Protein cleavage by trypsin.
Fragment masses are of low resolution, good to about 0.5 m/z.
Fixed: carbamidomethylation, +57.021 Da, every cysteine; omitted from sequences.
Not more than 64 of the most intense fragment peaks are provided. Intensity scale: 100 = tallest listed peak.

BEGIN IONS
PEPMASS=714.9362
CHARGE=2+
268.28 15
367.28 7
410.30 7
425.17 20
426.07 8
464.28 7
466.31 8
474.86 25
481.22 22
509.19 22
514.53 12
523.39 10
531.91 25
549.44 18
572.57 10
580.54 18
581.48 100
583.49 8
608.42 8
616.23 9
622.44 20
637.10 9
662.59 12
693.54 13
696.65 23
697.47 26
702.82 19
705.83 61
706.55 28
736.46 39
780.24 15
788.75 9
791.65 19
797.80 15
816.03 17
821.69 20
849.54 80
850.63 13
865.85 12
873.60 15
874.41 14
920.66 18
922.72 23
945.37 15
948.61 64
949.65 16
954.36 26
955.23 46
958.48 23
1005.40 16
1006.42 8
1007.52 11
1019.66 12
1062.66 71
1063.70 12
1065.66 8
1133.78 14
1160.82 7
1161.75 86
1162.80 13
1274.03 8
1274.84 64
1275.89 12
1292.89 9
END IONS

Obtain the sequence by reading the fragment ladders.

Neutral precursor mass: 1427.858 Da, from m/z 714.9362 at charge 2+.

y ions, from the C-terminus, starting at water plus a proton (19.018):
y? 268.28: +249.26 = a stretch of undetermined residues
y? 367.28: +99.00 = V
y? 580.54: +213.26 = perhaps G + R, or N + V (order unknown)
y? 693.54: +113.00 = L/I
y? 920.66: +227.12 = perhaps A + R, or K/Q + V, or L/I + N (order unknown)
y? 1019.66: +99.00 = V
MH+ - last y ion: 409.21 = a stretch of undetermined residues

b ions in order from the N-terminus, measured from a proton (1.007):
b? 410.30: +409.29 = a stretch of undetermined residues
b? 509.19: +98.89 = V
b? 622.44: +113.25 = L/I
b? 736.46: +114.02 = N
b? 849.54: +113.08 = L/I
b? 948.61: +99.07 = V
b? 1062.66: +114.05 = N
b? 1161.75: +99.09 = V
b? 1274.84: +113.09 = L/I
The whole peptide (MH+ - H2O) lies 136.01 above the last b ion, matching a stretch of undetermined residues

From these steps alone: [gap 409.29]VLNLVNVL[gap 136.01]. L = Leu or Ile.

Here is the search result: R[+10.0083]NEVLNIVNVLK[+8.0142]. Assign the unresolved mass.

409.29 = R[+10.0083]NE (calculated 409.195)
136.01 = K[+8.0142] (calculated 136.109)
Calculated mass 1427.858 Da; observed 1427.858 Da.

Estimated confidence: 0.99
Fragment assignments:
b10 2+	581.48
b10	1161.75
b7	849.54
b9	1062.66
b11	1274.84
b8	948.61
precursor-H2O 2+	705.83
b6	736.46
b9 2+	531.91
b8 2+	474.86
b4	509.19
b5	622.44
y5	580.54
y8	920.66
b8 iso1	949.65
y2	268.28
y6	693.54
b7 iso1	850.63
b10 iso1	1162.80
y9	1019.66
b11 iso1	1275.89
b9 iso1	1063.70
b3	410.30
y3	367.28
y4-NH3	464.28